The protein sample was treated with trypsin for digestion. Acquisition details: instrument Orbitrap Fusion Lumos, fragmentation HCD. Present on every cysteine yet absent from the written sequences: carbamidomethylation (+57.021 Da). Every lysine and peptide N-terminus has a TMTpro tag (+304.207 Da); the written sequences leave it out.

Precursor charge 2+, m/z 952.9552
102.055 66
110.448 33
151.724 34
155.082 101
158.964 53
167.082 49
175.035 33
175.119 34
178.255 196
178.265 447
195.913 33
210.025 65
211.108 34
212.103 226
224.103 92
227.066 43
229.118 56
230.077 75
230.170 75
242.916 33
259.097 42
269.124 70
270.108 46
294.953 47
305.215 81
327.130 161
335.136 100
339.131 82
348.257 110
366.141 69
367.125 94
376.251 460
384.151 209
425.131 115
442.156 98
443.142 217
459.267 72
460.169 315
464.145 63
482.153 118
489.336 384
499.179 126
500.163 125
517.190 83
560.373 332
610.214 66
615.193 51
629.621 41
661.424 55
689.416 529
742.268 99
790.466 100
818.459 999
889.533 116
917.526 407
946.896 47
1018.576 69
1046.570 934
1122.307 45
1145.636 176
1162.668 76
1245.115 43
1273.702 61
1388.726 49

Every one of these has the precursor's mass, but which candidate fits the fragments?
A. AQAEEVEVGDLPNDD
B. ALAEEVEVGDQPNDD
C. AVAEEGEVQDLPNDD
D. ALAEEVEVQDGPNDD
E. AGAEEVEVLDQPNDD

D, that is, ALAEEVEVQDGPNDD. Ion matches (b and y): 2 for A, 9 for B, 2 for C, 12 for D and 2 for E.

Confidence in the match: firm
Annotation: 102.055 [immonium E], 155.082 [int(GP)], 211.108 [int(EV-H2O)], 212.103 [int(PN)], 229.118 [int(EV)], 230.077 [int(ND)], 269.124 [int(GPN)], 270.108 [int(DGP)], 305.215 [whole tag], 327.130 [int(PND)], 348.257 [a(1)], 376.251 [b(1)], 384.151 [int(DGPN)], 442.156 [y(4)-H2O], 443.142 [y(4)-NH3], 460.169 [y(4)], 489.336 [b(2)], 499.179 [y(5)-H2O], 500.163 [y(5)-NH3], 517.190 [y(5)], 560.373 [b(3)], 615.193 [y(6)-NH3], 661.424 [a(4)], 689.416 [b(4)], 742.268 [y(7)-H2O], 790.466 [a(5)], 818.459 [b(5)], 889.533 [a(6)], 917.526 [b(6)], 1018.576 [a(7)], 1046.570 [b(7)], 1145.636 [b(8)], 1273.702 [b(9)], 1388.726 [b(10)]